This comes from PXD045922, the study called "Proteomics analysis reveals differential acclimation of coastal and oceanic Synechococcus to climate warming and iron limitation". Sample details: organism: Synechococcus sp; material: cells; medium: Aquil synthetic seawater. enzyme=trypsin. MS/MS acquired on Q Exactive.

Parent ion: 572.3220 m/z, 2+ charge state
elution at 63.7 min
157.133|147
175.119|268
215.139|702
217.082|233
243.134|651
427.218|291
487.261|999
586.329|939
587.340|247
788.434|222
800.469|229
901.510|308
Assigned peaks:
m/z 487.26: y4+
m/z 586.33: y5+
m/z 215.14: a2+
m/z 243.13: b2+
m/z 901.51: y8+
m/z 427.22: b4-H2O+
m/z 175.12: y1+
m/z 800.47: y7+
Candidate: LETTIVPTNR
Confidence in the match: 99%
Formula: C49H86N14O17 | Precursor mass error: -0.1 ppm | Share of listed intensity explained: 84% | Bond coverage: 5 of 9 | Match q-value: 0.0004 | Stretches of unproven order: L1-E2, T4-I5, P7-N9